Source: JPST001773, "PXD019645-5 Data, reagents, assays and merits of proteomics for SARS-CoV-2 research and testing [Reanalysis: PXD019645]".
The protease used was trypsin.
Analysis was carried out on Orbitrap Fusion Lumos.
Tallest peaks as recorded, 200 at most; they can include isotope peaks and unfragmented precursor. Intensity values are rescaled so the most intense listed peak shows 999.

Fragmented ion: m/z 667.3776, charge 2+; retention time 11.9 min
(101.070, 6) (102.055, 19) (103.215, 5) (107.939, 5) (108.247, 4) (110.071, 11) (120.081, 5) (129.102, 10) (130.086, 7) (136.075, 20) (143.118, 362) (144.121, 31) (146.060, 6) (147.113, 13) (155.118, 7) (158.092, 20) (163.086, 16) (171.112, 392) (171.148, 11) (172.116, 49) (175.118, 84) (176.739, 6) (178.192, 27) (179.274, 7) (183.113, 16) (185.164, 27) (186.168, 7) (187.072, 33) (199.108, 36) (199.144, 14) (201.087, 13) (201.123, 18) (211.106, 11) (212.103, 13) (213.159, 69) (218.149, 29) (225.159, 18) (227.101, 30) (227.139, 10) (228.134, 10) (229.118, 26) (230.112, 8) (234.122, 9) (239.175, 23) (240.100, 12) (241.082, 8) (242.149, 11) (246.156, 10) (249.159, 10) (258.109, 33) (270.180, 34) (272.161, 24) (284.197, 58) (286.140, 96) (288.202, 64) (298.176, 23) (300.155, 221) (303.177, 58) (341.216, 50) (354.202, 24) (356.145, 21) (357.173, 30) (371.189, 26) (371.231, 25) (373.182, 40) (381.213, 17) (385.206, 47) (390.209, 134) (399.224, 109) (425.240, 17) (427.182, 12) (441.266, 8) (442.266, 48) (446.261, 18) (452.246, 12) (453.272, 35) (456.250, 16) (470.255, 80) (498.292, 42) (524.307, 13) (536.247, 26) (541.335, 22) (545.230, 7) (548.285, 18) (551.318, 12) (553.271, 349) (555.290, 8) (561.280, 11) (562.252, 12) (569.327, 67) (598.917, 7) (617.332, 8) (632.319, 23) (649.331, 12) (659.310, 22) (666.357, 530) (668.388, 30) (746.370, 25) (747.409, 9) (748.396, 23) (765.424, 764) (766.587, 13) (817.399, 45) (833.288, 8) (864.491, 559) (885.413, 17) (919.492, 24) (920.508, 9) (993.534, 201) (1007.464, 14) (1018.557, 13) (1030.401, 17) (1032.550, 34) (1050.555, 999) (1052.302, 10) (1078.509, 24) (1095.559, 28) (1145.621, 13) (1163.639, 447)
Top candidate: AVLGEVVLYSGAR
How sure: 99%
Calculated mass: 1332.7402 Da; Backbone bonds with an ion: 10 of 12; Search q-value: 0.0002; Neutral mass: 1332.741 Da; Residues whose order the peaks leave open: A1-V2, V7-L8
Fragment annotation: y10 = 1050.56, y7 = 765.42, y8 = 864.49, y11 = 1163.64, b2 = 171.11, a2 = 143.12, y5 = 553.27, internal-LGE = 300.16, y9 = 993.53, y4 = 390.21, internal-VLGE = 399.22, internal-GEV = 286.14, y1 = 175.12, b5 = 470.26, internal-VL = 213.16, b6 = 569.33, y3 = 303.18, b3 = 284.20, b4 = 341.22, b2 13C = 172.12, a5 = 442.27, internal-GEVV = 385.21, y4-NH3 = 373.18, internal-VLG = 270.18, y10-H2O = 1032.55, internal-GE = 187.07, a2 13C = 144.12, internal-VL-CO = 185.16, y5-NH3 = 536.25, internal-EV = 229.12, y7-NH3 = 748.40, a6 = 541.34, immonium Y = 136.08, y1-NH3 = 158.09, immonium E = 102.06, internal-EV-CO = 201.12, internal-VV = 199.14, y11-H2O = 1145.62, y6-NH3 = 649.33, b5-H2O = 452.25, b6-H2O = 551.32, internal-VV-CO = 171.15, internal-EV-H2O = 211.11, y2 = 246.16, y7-H2O = 747.41, internal-EVVL = 441.27, internal-VL-CO 13C = 186.17